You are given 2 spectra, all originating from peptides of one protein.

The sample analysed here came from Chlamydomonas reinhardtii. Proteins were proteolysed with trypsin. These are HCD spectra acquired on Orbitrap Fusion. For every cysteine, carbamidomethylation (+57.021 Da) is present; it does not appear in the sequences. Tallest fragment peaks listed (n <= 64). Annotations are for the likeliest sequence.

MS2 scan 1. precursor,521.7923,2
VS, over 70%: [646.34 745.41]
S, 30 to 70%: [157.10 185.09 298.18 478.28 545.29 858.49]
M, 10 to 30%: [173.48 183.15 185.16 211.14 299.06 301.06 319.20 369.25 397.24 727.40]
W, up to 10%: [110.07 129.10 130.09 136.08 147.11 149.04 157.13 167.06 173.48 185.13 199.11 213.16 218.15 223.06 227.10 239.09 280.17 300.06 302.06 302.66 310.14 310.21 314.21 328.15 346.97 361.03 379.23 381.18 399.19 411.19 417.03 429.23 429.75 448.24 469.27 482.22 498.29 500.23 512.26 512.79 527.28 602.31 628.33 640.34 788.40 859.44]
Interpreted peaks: y1-H2O 129.10; y1-NH3 130.09; y1 147.11; a2 157.10; int. PI-CO 183.15; b2 185.09; int. IV-CO 185.16; int. TP 199.11; int. PI 211.14; int. IV 213.16; y2 218.15; int. PE 227.10; b3-H2O 280.17; b3 298.18; int. TPE-H2O 310.14; int. PIV 310.21; int. IVT 314.21; y3 319.20; int. TPE 328.15; a4 369.25; b4-H2O 379.23; b4 397.24; int. PETA 399.19; y8^2 429.75; y4 448.24; y9-H2O^2 469.27; y9^2 478.28; b5 498.29; p-H2O^2 512.79; y5-H2O 527.28; y5 545.29; y6-H2O 628.33; y6 646.34; y7-H2O 727.40; y7 745.41; y8 858.49
Potential peptides: {"SPIVTPETAK": 0.99}

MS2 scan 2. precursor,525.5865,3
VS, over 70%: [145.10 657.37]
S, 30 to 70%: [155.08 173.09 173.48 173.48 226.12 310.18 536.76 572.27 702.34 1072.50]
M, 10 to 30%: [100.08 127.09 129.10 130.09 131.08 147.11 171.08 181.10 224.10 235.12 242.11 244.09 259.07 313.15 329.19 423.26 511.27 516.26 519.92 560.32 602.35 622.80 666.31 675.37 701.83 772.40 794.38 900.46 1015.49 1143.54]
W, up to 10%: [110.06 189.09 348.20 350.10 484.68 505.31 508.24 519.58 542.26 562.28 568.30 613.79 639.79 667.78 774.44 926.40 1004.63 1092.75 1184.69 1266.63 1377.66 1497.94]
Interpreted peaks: y1-H2O 129.10; y1-NH3 130.09; a2 145.10; y1 147.11; b2-H2O 155.08; int. ST-H2O 171.08; b2 173.09; int. ST 189.09; b3-H2O 226.12; int. PH 235.12; int. DQ 244.09; y2 310.18; b4-H2O 313.15; y5^2 329.19; int. PHI 348.20; y3 423.26; y8^2 508.24; int. PHIY 511.27; p-H2O^3 519.58; p-H2O^3 iso1 519.92; y9^2 536.76; y4 560.32; y10^2 572.27; y11-H2O^2 613.79; y11^2 622.80; y5 657.37; y12^2 666.31; y13^2 701.83; y6 772.40; y7 900.46; y8 1015.49; y9 1072.50; y10 1143.54
Potential peptides: {"ATASTAGDQDPHIYK": 0.99}

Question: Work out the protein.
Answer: Pyruvate dehydrogenase E1 component subunit alpha (CHLRE_02g099850v5, A0A2K3E272).

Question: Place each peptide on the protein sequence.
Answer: SPIVTPETAK (106-115), ATASTAGDQDPHIYK (298-312).

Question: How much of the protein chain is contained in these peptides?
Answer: Residue count: 25 covered of 466 total (5%).